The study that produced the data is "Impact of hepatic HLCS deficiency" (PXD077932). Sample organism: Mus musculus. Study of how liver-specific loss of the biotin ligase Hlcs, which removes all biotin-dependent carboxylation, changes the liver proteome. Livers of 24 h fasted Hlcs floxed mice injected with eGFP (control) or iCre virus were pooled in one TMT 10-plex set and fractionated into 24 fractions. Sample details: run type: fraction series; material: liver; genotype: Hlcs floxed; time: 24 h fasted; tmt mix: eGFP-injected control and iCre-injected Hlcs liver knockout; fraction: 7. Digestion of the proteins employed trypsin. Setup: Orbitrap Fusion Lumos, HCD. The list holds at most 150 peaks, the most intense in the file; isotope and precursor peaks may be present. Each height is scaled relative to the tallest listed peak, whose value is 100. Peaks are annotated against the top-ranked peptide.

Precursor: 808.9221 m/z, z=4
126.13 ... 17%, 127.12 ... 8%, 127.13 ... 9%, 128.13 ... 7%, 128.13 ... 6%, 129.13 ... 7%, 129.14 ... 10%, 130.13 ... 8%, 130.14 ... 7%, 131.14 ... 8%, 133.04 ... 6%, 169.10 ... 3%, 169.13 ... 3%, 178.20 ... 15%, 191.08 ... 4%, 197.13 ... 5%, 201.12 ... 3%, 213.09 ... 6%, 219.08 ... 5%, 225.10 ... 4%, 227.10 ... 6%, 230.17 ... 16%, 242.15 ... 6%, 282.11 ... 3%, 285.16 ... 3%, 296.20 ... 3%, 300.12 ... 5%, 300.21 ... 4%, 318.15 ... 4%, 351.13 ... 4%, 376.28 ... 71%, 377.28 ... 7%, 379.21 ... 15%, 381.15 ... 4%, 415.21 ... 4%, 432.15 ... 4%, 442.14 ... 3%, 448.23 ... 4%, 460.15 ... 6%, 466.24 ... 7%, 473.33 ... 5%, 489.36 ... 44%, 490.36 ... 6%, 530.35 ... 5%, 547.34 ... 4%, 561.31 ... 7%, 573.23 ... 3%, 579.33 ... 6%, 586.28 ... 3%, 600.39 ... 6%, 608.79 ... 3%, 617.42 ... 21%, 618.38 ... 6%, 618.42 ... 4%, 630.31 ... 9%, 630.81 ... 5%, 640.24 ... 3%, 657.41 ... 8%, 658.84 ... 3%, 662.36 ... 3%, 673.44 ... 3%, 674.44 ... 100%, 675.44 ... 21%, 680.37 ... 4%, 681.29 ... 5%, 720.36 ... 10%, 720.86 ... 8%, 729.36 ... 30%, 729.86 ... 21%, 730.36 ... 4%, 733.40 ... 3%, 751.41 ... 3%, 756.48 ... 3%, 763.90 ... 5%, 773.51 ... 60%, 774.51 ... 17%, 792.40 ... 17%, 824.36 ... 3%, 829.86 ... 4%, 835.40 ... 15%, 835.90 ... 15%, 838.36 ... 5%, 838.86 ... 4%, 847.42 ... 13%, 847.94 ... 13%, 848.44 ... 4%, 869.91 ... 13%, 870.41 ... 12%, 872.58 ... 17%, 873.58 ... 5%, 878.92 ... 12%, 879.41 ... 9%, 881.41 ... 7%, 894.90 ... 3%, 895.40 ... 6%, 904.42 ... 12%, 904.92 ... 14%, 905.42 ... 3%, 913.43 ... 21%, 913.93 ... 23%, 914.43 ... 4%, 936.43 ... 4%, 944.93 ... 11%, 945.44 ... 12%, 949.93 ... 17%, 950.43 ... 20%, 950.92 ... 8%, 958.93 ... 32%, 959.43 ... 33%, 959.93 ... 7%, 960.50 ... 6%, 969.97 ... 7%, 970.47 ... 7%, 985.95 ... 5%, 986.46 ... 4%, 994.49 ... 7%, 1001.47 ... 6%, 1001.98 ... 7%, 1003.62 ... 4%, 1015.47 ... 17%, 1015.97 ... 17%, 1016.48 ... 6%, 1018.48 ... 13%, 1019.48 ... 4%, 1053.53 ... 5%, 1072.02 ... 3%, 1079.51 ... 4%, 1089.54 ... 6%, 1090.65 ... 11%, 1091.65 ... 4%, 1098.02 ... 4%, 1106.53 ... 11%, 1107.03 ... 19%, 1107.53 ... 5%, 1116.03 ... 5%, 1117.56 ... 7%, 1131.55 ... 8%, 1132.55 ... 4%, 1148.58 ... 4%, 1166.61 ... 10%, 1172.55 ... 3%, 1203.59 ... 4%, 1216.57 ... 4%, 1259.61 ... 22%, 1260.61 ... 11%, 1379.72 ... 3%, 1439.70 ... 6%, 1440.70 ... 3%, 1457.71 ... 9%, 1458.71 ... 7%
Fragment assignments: 376.28 is y1 | 489.36 is y2 | 617.42 is y3 | 674.44 is y4 | 773.51 is y5 | 872.58 is y6 | 1003.62 is y7 | 1090.65 is y8 | 242.15 is b2 | 379.21 is b3 | 466.24 is b4 | 579.33 is b5 | 680.37 is b6 | 751.41 is b7 | 994.49 is b9 | 1131.55 is b10 | 1259.61 is b11 | 630.31 is b11²⁺ | 1457.71 is b13 | 729.36 is b13²⁺ | 835.40 is b15²⁺ | 878.92 is b16²⁺ | 586.28 is b16³⁺ | 958.93 is b17²⁺ | 1015.47 is b18²⁺ | 1072.02 is b19²⁺ | 600.39 is y3-NH3 | 657.41 is y4-NH3 | 756.48 is y5-NH3 | 448.23 is b4-H2O | 561.31 is b5-H2O | 662.36 is b6-H2O | 733.40 is b7-H2O | 1439.70 is b13-H2O | 720.36 is b13-H2O²⁺ | 869.91 is b16-H2O²⁺ | 949.93 is b17-H2O²⁺ | 1106.53 is b20-H2O²⁺ | 1107.03 is b20-NH3²⁺ | 1172.55 is b21-NH3²⁺ | 191.08 is int SM-CO | 201.12 is int SI | 213.09 is int PD | 219.08 is int SM | 225.10 is int HS | 282.11 is int PDS-H2O | 285.16 is int VGQ | 300.12 is int PDS | 318.15 is int SMV | 381.15 is int QDH | 460.15 is int PDSC[+57.0215] | 573.23 is int PDSC[+57.0215]I | 133.04 is Imm-C(cam) | 230.17 is cleaved tag | 126.13 is reporter | 127.12 is reporter | 127.13 is reporter | 128.13 is reporter | 128.13 is reporter | 129.13 is reporter | 129.14 is reporter | 130.13 is reporter | 130.14 is reporter | 131.14 is reporter | 377.28 is y1 M+1 | 490.36 is y2 M+1 | 618.42 is y3 M+1 | 630.81 is b11²⁺ M+1 | 675.44 is y4 M+1 | 720.86 is b13-H2O²⁺ M+1 | 729.86 is b13²⁺ M+1 | 730.36 is b13²⁺ M+2 | 774.51 is y5 M+1 | 835.90 is b15²⁺ M+1 | 870.41 is b16-H2O²⁺ M+1 | 873.58 is y6 M+1 | 879.41 is b16²⁺ M+1 | 950.43 is b17-H2O²⁺ M+1 | 950.92 is b17-H2O²⁺ M+2 | 959.43 is b17²⁺ M+1 | 959.93 is b17²⁺ M+2 | 1015.97 is b18²⁺ M+1 | 1016.48 is b18²⁺ M+2 | 1091.65 is y8 M+1 | 1107.53 is b20-NH3²⁺ M+1 | 1132.55 is b10 M+1 | 1260.61 is b11 M+1 | 1440.70 is b13-H2O M+1 | 1458.71 is b13 M+1
Interpretation: IQHSITAQDHQPTPDSC[+57.0215]IISMVVGQLK[+229.1629], 99%
PTMs: carbamidomethylation on C17 and a TMT 6/10/11-plex tag on K27 | Formula: C136[13C]4H231N38[15N]O44S2 | Calculated monoisotopic mass: 3231.6583 Da | Precursor mass error: +0.3 ppm | Cleavages seen: 22 of 26